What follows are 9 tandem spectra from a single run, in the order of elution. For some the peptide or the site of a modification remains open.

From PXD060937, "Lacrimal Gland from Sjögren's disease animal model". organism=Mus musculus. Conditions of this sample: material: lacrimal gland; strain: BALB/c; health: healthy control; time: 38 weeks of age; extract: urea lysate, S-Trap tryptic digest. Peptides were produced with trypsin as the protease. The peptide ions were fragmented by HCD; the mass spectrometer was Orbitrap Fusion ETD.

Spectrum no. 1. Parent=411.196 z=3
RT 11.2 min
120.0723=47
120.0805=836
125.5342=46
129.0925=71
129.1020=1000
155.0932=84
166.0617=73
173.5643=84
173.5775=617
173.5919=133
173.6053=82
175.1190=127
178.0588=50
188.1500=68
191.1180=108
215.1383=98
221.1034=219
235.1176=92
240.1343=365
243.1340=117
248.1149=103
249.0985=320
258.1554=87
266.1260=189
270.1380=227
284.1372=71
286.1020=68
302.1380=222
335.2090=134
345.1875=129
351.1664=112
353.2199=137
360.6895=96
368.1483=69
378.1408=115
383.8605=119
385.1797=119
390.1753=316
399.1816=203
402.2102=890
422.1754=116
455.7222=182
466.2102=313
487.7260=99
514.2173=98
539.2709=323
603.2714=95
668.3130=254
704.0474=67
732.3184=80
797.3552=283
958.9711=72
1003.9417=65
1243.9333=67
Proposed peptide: EKIEEHGSM(ox)R
Chance of being right: 99%
Matched intensity: 37%
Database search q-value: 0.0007
Residues whose order the peaks leave open: E1-K2, I3-E4, G7-S8
Identified fragments: 175.1190 y1+ | 240.1343 b2-H2O+ | 270.1380 y5-CH4SO++ | 302.1380 y5++ | 353.2199 b3-H2O+ | 402.2102 y4-CH4SO+ | 422.1754 y7-H2O++ | 455.7222 b8++ | 466.2102 y4+ | 487.7260 y8++ | 539.2709 y5-CH4SO+ | 603.2714 y5+ | 668.3130 y6-CH4SO+ | 732.3184 y6+ | 797.3552 y7-CH4SO+

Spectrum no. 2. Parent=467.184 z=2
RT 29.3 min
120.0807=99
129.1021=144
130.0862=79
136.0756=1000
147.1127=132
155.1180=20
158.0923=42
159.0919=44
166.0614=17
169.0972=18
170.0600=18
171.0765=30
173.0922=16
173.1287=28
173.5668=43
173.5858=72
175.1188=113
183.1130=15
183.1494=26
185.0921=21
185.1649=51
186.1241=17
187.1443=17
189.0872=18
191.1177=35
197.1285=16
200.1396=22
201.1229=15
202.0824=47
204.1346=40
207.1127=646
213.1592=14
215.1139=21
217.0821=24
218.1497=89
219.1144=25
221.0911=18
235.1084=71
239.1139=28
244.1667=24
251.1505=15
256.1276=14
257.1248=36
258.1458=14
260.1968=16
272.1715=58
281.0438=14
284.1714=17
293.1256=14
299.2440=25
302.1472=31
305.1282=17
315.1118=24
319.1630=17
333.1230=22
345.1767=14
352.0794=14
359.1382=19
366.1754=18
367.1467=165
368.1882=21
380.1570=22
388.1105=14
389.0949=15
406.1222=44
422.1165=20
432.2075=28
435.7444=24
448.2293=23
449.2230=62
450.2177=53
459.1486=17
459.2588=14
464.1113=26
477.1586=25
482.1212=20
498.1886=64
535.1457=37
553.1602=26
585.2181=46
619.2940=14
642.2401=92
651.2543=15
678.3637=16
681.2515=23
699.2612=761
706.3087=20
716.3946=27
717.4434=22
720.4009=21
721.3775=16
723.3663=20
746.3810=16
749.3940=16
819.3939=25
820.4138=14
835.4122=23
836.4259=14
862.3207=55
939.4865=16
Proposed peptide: AYGGSMC(mmts)AK
Chance of being right: 99%
Matched intensity: 63%
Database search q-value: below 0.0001
Residues whose order the peaks leave open: none
Identified fragments: 129.1021 y1-H2O+ | 130.0862 y1-NH3+ | 136.0756 Imm-Y | 147.1127 y1+ | 200.1396 y2-H2O+ | 201.1229 y2-NH3+ | 202.0824 internal GGS | 207.1127 a2+ | 218.1497 y2+ | 221.0911 internal YG | 235.1084 b2+ | 281.0438 internal MC(mmts) | 333.1230 internal GGSM | 352.0794 internal MC(mmts)A | 367.1467 y3+ | 498.1886 y4+ | 585.2181 y5+ | 642.2401 y6+ | 681.2515 y7-H2O+ | 699.2612 y7+ | 862.3207 y8+

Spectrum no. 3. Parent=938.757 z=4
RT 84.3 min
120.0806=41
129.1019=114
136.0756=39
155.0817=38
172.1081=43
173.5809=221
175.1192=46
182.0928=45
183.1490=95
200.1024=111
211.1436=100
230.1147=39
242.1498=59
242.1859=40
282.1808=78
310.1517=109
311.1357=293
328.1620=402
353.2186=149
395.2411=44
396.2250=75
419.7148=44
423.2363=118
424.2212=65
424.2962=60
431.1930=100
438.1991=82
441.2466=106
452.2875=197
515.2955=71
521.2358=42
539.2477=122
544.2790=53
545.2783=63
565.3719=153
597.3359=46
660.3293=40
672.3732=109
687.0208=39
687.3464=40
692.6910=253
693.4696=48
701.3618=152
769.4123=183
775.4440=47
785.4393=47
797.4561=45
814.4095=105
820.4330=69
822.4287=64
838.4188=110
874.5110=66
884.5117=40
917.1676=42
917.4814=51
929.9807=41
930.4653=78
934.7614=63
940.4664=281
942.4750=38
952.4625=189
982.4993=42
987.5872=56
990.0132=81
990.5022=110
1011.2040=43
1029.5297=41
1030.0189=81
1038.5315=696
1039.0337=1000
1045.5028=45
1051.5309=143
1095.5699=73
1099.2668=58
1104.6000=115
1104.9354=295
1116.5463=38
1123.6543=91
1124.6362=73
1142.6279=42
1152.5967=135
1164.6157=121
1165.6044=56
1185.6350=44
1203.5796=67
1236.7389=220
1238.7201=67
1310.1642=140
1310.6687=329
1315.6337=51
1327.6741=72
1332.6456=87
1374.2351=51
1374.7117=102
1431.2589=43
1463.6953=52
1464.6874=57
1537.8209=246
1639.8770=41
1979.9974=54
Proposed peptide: QAQIPLAAVIKPFADIPPNETPLYLVNHGESGPVR
Chance of being right: 99%
Matched intensity: 67%
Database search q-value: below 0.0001
Residues whose order the peaks leave open: Q1-A2, P5-K11, P12-A14, D15-I16, P18-T21, P22-L23, G29-E30, S31-V34
Identified fragments: 120.0806 Imm-F | 136.0756 Imm-Y | 155.0817 internal GP | 172.1081 a2+ | 175.1192 y1+ | 182.0928 b2-H2O+ | 183.1490 internal IP-CO | 200.1024 b2+ | 211.1436 internal IP | 242.1498 internal QI | 242.1859 internal IK | 282.1808 internal PLA | 310.1517 b3-H2O+ | 311.1357 b3-NH3+ | 328.1620 b3+ | 353.2186 internal PLAA | 419.7148 y8++ | 423.2363 b4-H2O+ | 424.2212 b4-NH3+ | 431.1930 internal PFAD | 438.1991 internal PPNE | 441.2466 b4+ | 452.2875 internal QIPL | 515.2955 y5+ | 539.2477 internal PPNET | 544.2790 internal PFADI | 565.3719 internal PLAAVI | 692.6910 y19+++ | 701.3618 y7+ | 769.4123 y14++ | 775.4440 b8-H2O+ | 838.4188 y8+ | 874.5110 b9-H2O+ | 952.4625 y9+ | 990.0132 y18++ | 1029.5297 y19-H2O++ | 1030.0189 y19-NH3++ | 1038.5315 y19++ | 1039.0337 y19++ 13C | 1051.5309 y10+ | 1104.6000 y31+++ | 1104.9354 y31+++ 13C | 1152.5967 y21++ | 1164.6157 y11+ | 1310.1642 y24++ | 1310.6687 y24++ 13C | 1327.6741 y12+ | 1537.8209 y14+

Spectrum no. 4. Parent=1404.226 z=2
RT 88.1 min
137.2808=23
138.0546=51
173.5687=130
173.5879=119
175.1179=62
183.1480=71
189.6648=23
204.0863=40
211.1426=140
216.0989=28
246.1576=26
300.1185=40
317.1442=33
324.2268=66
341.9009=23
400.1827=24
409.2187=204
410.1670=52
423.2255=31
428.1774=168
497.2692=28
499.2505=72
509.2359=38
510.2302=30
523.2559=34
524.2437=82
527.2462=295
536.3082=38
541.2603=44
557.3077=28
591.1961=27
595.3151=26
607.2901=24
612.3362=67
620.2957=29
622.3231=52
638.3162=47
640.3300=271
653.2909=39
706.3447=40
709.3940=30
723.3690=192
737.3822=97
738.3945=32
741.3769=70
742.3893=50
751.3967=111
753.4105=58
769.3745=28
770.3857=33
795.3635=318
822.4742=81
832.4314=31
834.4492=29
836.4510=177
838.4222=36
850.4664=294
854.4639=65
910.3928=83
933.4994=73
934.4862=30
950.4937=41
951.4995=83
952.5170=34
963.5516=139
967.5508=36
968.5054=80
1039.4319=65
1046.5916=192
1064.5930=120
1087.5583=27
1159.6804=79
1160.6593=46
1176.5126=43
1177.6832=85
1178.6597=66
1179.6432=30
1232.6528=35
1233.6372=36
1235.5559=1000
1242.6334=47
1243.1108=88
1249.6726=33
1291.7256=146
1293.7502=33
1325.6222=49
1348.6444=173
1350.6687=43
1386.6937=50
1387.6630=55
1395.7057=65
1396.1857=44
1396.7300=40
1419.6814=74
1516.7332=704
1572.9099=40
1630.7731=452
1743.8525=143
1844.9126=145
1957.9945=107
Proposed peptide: LPIPDSQVLTINPALPVEDAAEDYAR
Chance of being right: 98%
Matched intensity: 68%
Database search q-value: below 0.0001
Residues whose order the peaks leave open: L1-P2, P4-D5, S6-Q7, P16-V17
Identified fragments: 175.1179 y1+ | 183.1480 a2+ | 211.1426 b2+ | 216.0989 internal SQ | 246.1576 y2+ | 300.1185 internal PDS | 324.2268 b3+ | 409.2187 y3+ | 423.2255 internal PIPD | 428.1774 internal PDSQ | 524.2437 y4+ | 527.2462 internal PDSQV | 536.3082 b5+ | 638.3162 internal PIPDSQ | 640.3300 internal PDSQVL | 653.2909 y5+ | 751.3967 b7+ | 795.3635 y7+ | 822.4742 a8+ | 850.4664 b8+ | 910.3928 y8+ | 963.5516 b9+ | 1039.4319 y9+ | 1046.5916 b10-H2O+ | 1064.5930 b10+ | 1159.6804 b11-H2O+ | 1160.6593 b11-NH3+ | 1177.6832 b11+ | 1235.5559 y11+ | 1242.6334 y23++ | 1291.7256 b12+ | 1348.6444 y12+ | 1395.7057 precursor-NH3++ | 1419.6814 y13+ | 1516.7332 y14+ | 1572.9099 b15+ | 1630.7731 y15+ | 1743.8525 y16+ | 1844.9126 y17+ | 1957.9945 y18+

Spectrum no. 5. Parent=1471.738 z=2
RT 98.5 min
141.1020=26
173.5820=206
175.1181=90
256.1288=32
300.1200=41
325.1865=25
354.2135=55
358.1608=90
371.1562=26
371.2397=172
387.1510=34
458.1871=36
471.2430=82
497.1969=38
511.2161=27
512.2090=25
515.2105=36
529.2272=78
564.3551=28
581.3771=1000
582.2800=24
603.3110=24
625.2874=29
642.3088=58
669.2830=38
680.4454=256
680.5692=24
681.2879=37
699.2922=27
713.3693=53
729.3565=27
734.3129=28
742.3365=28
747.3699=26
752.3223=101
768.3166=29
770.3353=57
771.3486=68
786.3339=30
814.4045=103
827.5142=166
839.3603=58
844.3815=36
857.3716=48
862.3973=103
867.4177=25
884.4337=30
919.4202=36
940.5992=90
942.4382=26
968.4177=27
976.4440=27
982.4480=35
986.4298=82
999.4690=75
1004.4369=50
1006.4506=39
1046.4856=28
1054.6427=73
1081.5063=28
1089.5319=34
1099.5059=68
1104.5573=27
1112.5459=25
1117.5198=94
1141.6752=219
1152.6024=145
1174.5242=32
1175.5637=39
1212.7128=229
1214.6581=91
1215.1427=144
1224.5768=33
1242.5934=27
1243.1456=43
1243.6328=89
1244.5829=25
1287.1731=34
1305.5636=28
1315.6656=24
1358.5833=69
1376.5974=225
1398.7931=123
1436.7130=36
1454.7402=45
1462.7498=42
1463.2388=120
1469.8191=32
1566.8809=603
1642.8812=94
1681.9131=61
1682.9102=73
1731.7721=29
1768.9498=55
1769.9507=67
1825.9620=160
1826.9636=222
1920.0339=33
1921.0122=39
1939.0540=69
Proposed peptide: APSDSGPGTSFLGSDPAWASNLFVPLPVR
Chance of being right: 99%
Matched intensity: 67%
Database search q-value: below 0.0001
Residues whose order the peaks leave open: A1-S3, P7-G8, P25-L26, P27-V28
Identified fragments: 141.1020 a2+ | 175.1181 y1+ | 256.1288 b3+ | 300.1200 internal PSD | 354.2135 y3-NH3+ | 371.1562 b4+ | 371.2397 y3+ | 387.1510 internal PSDS | 458.1871 b5+ | 497.1969 b6-H2O+ | 515.2105 b6+ | 564.3551 y5-NH3+ | 581.3771 y5+ | 603.3110 internal PGTSFL | 669.2830 b8+ | 680.4454 y6+ | 742.3365 a9+ | 752.3223 b9-H2O+ | 770.3353 b9+ | 827.5142 y7+ | 839.3603 b10-H2O+ | 857.3716 b10+ | 940.5992 y8+ | 976.4440 a11+ | 986.4298 b11-H2O+ | 1004.4369 b11+ | 1054.6427 y9+ | 1099.5059 b12-H2O+ | 1117.5198 b12+ | 1141.6752 y10+ | 1174.5242 b13+ | 1212.7128 y11+ | 1243.1456 y24++ | 1358.5833 b15-H2O+ | 1376.5974 b15+ | 1398.7931 y12+ | 1462.7498 precursor-H2O++ | 1463.2388 precursor-NH3++ | 1469.8191 y13+ | 1566.8809 y14+ | 1681.9131 y15+ | 1682.9102 y15+ 13C | 1768.9498 y16+ | 1769.9507 y16+ 13C | 1825.9620 y17+ | 1826.9636 y17+ 13C | 1921.0122 y18-H2O+ | 1939.0540 y18+

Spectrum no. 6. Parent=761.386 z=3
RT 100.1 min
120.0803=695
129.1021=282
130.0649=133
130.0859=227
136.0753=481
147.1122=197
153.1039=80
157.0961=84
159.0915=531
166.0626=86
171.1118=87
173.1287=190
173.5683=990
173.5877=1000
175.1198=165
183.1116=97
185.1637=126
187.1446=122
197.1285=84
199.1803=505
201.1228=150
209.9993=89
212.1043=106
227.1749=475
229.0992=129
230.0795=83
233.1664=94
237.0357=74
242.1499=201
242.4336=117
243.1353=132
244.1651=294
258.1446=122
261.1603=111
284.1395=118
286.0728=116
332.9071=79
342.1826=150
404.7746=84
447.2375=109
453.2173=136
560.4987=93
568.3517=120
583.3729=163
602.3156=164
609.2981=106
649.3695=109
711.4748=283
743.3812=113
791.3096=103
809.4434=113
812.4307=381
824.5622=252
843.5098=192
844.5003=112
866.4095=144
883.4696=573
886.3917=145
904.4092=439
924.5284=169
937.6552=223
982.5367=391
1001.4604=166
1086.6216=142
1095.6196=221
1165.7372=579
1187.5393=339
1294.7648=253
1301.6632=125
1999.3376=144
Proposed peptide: LPYNVSDDPWLVAYNFLQK
Chance of being right: 90%
Matched intensity: 34%
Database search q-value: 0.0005
Residues whose order the peaks leave open: L1-D8, N15-Q18
Identified fragments: 120.0803 Imm-F | 129.1021 y1-H2O+ | 130.0859 y1-NH3+ | 136.0753 Imm-Y | 147.1122 y1+ | 159.0915 Imm-W | 258.1446 y2-NH3+ | 649.3695 y5+ | 812.4307 y6+ | 883.4696 y7+ | 886.3917 b8-H2O+ | 904.4092 b8+ | 982.5367 y8+ | 1001.4604 b9+ | 1095.6196 y9+ | 1187.5393 b10+

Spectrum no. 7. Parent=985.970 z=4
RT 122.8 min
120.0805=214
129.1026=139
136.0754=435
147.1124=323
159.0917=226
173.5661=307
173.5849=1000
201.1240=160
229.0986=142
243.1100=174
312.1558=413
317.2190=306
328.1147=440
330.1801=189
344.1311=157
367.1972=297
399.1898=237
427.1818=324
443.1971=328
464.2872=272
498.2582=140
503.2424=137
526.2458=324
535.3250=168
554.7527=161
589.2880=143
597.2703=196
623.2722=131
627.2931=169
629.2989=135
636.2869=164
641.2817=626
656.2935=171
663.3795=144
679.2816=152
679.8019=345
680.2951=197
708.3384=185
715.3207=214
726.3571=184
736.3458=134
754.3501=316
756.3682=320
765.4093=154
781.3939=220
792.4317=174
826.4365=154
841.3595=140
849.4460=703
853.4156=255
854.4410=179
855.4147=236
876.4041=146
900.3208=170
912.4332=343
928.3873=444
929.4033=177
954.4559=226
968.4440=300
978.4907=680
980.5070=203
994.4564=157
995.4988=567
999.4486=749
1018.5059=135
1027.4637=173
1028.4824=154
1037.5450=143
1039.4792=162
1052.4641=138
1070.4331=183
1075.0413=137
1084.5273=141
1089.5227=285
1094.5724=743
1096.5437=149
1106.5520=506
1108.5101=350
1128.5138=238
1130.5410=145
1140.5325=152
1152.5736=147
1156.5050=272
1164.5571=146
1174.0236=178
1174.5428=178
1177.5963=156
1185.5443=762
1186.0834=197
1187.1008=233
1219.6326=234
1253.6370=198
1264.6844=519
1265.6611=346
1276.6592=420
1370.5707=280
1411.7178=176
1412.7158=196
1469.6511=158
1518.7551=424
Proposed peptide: VDPMPWNQTEGDVTPDDVVDLVNQGLQEGEQAFGIK
Chance of being right: 99%
Matched intensity: 33%
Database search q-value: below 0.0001
Residues whose order the peaks leave open: V1-P3, P5-D12, P15-V22, N23-Q24, G34-I35
Identified fragments: 120.0805 Imm-F | 129.1026 y1-H2O+ | 147.1124 y1+ | 159.0917 Imm-W | 312.1558 b3+ | 317.2190 y3+ | 328.1147 internal PDD | 344.1311 internal DPM | 427.1818 internal PDDV | 443.1971 b4+ | 464.2872 y4+ | 526.2458 internal PWNQ | 535.3250 y5+ | 627.2931 internal PWNQT | 641.2817 internal PDDVVD | 663.3795 y6+ | 792.4317 y7+ | 849.4460 y8+ | 978.4907 y9+ | 1052.4641 b9-NH3+ | 1089.5227 y10-NH3+ | 1106.5520 y10+ | 1186.0834 y22++ | 1219.6326 y11+ | 1276.6592 y12+ | 1370.5707 b12+ | 1469.6511 b13+ | 1518.7551 y14+

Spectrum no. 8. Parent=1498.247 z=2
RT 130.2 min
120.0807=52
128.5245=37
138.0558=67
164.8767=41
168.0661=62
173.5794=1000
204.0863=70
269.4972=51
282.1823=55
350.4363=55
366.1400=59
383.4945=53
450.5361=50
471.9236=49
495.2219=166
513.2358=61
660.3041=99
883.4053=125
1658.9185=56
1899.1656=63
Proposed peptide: (pyro)-QVTGSGFPAILSAPWYLDLISYGQDWK
Chance of being right: 60%
Identified fragments: 120.0807 Imm-F | 282.1823 internal PAI | 495.2219 b6-H2O+ | 513.2358 b6+ | 660.3041 b7+ | 883.4053 y7+

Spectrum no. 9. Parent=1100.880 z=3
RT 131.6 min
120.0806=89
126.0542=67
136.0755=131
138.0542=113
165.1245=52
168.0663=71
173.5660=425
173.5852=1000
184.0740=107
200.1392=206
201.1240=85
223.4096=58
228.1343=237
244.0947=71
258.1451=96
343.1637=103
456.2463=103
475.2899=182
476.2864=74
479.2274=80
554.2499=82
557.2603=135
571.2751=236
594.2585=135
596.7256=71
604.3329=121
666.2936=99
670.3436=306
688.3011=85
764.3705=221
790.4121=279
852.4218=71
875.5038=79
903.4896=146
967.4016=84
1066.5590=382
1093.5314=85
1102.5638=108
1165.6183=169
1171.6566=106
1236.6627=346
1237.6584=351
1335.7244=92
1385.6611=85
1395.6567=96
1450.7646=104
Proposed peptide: NLDLDVPYFADAVSTTENVAVYIWESLQK
Chance of being right: 90%
Matched intensity: 54%
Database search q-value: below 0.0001
Residues whose order the peaks leave open: N1-L2, P7-N18, S26-K29
Identified fragments: 120.0806 Imm-F | 136.0755 Imm-Y | 200.1392 a2+ | 201.1240 internal SL | 228.1343 b2+ | 244.0947 internal EN | 258.1451 y2-NH3+ | 343.1637 b3+ | 456.2463 b4+ | 475.2899 y4+ | 479.2274 internal PYFA | 554.2499 b5-NH3+ | 571.2751 b5+ | 594.2585 internal PYFAD | 604.3329 y5+ | 670.3436 b6+ | 790.4121 y6+ | 903.4896 y7+ | 1066.5590 y8+ | 1165.6183 y9+ | 1236.6627 y10+ | 1237.6584 y10+ 13C | 1335.7244 y11+